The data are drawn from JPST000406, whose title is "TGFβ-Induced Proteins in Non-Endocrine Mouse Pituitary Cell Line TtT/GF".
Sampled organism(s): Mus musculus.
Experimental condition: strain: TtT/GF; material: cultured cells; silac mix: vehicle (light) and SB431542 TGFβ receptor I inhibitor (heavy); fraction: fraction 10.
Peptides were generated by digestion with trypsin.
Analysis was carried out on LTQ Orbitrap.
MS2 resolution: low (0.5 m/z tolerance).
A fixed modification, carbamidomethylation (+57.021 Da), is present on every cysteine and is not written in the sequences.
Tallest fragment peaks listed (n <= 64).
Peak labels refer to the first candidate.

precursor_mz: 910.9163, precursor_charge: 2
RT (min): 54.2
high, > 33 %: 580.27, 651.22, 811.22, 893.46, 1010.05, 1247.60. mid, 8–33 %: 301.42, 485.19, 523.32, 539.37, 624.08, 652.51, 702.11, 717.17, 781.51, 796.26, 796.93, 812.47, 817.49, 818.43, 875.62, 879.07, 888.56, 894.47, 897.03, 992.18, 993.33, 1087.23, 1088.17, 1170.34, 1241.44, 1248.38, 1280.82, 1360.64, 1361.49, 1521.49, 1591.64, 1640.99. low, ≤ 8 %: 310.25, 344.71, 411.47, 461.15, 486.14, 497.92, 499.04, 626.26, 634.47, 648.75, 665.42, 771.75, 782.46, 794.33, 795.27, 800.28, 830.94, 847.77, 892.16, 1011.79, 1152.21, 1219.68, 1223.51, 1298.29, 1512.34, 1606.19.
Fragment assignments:
310.25 → y2
523.32 → y4
580.27 → y5
651.22 → y6
811.22 → y7
1087.23 → y9
1247.60 → y10
624.08 → y10^2
1360.64 → y11
1591.64 → y13
796.26 → y13^2
461.15 → b4
897.03 → b7
1010.05 → b8
1170.34 → b9
1241.44 → b10
1298.29 → b11
794.33 → y7-NH3
717.17 → b6-NH3
992.18 → b8-H2O
993.33 → b8-NH3
1152.21 → b9-H2O
1223.51 → b10-H2O
1088.17 → y9+i
1361.49 → y11+i
Matches:
1. TQACLCYICAGNVER(+6), 0.99
PTMs: a heavy SILAC label on R15
Formula: C67[13C]6H119N23O25S3
Precursor error: +3.8 ppm
Share of listed intensity explained: 56%
Bonds covered: 10 of 14
From protein: Protein transport protein Sec31A (Sec31a, Q3UPL0)
Residues: 685-699
Precursor neutral mass: 1819.818 Da
Order taken from the database: T1-Q2, A3-C4, N12-V13, E14-R15